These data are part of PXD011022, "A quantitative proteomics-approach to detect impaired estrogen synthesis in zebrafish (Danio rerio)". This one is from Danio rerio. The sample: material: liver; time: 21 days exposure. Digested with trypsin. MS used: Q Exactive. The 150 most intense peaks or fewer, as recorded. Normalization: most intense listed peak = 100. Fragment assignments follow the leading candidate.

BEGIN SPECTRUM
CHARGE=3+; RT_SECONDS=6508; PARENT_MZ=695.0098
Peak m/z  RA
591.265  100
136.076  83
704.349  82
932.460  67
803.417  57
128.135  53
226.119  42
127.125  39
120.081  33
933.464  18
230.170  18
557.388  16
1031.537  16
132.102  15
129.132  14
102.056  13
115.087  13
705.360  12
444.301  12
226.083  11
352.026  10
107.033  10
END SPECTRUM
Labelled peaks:
132.102	y1 +L
591.265	b3 +[+229.1629]-DMD
704.349	b4 +L
803.417	b5 +V
932.460	b6 +E
1031.537	b7 +V
226.119	internal PQ
102.056	E immonium
120.081	F immonium
136.076	Y immonium
230.170	cleaved tag
127.125	reporter ion
128.135	reporter ion
129.132	reporter ion
933.464	b6 isotope
Likeliest peptide: [+229.1629]-DMDLVEVNEAFAPQYL
Conf.: 0.90
Calculated mass: 2082.0182 Da; Mass error: -5.1 ppm; Share of listed intensity explained: 89%; Bonds covered: 6 of 15; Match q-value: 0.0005; From protein: 3-ketoacyl-CoA thiolase, mitochondrial (acaa2, Q7ZVG1); Organism: Danio rerio; Specificity: one end was not made by the enzyme